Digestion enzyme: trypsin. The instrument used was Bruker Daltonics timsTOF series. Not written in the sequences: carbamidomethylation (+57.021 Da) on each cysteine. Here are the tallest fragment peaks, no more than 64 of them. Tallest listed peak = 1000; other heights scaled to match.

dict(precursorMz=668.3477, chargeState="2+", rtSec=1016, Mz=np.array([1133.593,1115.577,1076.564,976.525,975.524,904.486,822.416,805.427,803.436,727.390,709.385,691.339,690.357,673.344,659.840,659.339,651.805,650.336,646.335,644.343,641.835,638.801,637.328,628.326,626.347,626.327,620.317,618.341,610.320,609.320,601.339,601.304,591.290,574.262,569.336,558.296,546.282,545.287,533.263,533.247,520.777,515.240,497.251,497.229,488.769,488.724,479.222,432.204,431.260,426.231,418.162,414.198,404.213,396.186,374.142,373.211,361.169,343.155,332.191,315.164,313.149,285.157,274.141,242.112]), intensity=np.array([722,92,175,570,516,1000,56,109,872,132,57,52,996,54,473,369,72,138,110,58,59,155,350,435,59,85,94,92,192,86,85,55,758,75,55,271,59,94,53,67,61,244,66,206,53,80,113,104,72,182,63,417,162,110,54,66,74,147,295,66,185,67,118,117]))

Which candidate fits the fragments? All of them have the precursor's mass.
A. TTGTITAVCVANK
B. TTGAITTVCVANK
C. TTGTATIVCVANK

Answer: C (TTGTATIVCVANK). b and y ions matched: 9 for A, 8 for B and 13 for C.

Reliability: very high, 99%
Interpreted peaks: b3-H2O (242.11) | y3-NH3 (315.16) | y3 (332.19) | b4-H2O (343.16) | b4 (361.17) | a5 (404.21) | b5-H2O (414.20) | y4 (431.26) | b5 (432.20) | b6-H2O (515.24) | b6 (533.26) | y11-H2O++ (558.30) | y5-NH3 (574.26) | y5 (591.29) | y12-NH3++ (609.32) | a7 (618.34) | b7-H2O (628.33) | b7 (646.34) | prec-H2O++ (659.34) | prec-NH3++ (659.84) | y6 (690.36) | b8-H2O (727.39) | y7 (803.44) | y8 (904.49) | y9 (975.52) | y9 isotope (976.53) | y10 (1076.56) | y11-H2O (1115.58) | y11 (1133.59)